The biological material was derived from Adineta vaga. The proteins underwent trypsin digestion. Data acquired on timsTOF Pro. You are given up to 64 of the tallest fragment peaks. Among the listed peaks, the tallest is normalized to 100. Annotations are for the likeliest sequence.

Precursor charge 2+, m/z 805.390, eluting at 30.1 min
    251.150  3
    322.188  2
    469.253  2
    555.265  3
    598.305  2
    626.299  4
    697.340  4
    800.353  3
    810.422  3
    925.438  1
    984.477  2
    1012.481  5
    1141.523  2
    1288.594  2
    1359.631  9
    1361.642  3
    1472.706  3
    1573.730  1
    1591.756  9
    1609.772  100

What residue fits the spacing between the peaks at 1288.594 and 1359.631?
That is a gap of 71.037, so it matches alanine (A) (residue mass 71.037).

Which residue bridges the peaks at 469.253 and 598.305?
Gap: 129.052 | Match: glutamate (E) | Residue mass: 129.043

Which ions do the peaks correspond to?
y4 = 555.265, y5 = 626.299, y6 = 697.340, y7 = 810.422, y8 = 925.438, y9 = 1012.481, y10 = 1141.523, y11 = 1288.594, y12 = 1359.631, y13 = 1472.706, b2 = 251.150, b3 = 322.188, b4 = 469.253, b5 = 598.305, b7 = 800.353, b9 = 984.477, precursor = 1609.772

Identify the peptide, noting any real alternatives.
HLAFESDLAAHQDR
Conf.: confident, 99%

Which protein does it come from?
Uncharacterized protein (XAT740_LOCUS13639, A0A814HG20, Adineta ricciae), residues 464 to 477 (other genes whose proteins hold it: 10).

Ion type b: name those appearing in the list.
b2, b3, b4, b5, b7 and b9.

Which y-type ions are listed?
y4, y5, y6, y7, y8, y9, y10, y11, y12 and y13.